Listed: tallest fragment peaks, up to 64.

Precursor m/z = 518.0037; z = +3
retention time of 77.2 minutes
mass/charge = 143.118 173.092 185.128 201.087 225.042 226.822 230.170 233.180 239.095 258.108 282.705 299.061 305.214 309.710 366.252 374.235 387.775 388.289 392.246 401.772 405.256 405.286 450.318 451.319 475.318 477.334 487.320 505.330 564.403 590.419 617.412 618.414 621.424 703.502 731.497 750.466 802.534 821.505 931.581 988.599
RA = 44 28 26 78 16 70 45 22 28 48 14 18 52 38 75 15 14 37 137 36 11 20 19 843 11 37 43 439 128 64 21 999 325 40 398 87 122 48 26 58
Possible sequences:
1. (tmtpro)-SILLAEGIK(tmtpro)	secure
Modifications: a TMTpro tag on the N-terminus and a TMTpro tag on K9; Formula: C59[13C]14H128N12[15N]4O19; Theoretical neutral mass: 1550.9893 Da; Precursor mass error: -0.0 ppm; Bonds covered: 8 of 8; Organism: Bdellovibrio bacteriovorus; Measured neutral mass: 1550.989 Da; Residues the ladder does not order: none
Fragment matches: y1 = 451.319; y2 = 564.403; y2++ = 282.705; y3 = 621.424; y4 = 750.466; y5 = 821.505; b1 = 392.246; b2 = 505.330; b3 = 618.414; b4 = 731.497; b5 = 802.534; b6 = 931.581; b7 = 988.599; b2-H2O = 487.320; a2 = 477.334; a3 = 590.419; a4 = 703.502; int(AE-CO) = 173.092; int(LA) = 185.128; int(AE) = 201.087; int(AEG) = 258.108; intact tag = 305.214

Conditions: The origin of the sample is Bdellovibrio bacteriovorus HD100. enzyme=trypsin. Acquisition was done on Orbitrap Fusion Lumos.